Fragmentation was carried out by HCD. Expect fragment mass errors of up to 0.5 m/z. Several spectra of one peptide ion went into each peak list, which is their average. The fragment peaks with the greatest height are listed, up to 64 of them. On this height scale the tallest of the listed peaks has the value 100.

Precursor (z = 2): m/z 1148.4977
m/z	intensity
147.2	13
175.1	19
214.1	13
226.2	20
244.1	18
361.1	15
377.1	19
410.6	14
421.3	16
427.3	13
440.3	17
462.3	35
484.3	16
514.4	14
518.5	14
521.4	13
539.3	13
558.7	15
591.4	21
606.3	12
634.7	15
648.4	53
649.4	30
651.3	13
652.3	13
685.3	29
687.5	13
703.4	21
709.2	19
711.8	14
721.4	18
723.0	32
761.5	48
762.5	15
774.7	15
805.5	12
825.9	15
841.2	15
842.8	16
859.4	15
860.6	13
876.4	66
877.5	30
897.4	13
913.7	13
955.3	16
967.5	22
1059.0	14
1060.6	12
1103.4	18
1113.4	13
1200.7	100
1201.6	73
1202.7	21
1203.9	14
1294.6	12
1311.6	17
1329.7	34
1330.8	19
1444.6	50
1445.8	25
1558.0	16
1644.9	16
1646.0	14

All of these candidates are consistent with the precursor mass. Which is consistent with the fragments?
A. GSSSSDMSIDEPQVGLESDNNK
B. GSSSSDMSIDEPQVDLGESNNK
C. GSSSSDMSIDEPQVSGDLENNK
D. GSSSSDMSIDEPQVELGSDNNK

B, peptide GSSSSDMSIDEPQVDLGESNNK. Matched b and y ions: 12 for A, 16 for B, 12 for C and 13 for D.

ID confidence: 99%
Peak labels:
147.2: y1
462.3: y4
591.4: y5
648.4: y6
761.5: y7
876.4: y8
1200.7: y11
1329.7: y12
1444.6: y13
723.0: y13^2+
1558.0: y14
1644.9: y15
652.3: b7
967.5: b10
859.4: y8-NH3
214.1: b3-H2O
721.4: b8-H2O
649.4: y6 iso1
762.5: y7 iso1
877.5: y8 iso1
1201.6: y11 iso1
1330.8: y12 iso1
1445.8: y13 iso1
1646.0: y15 iso1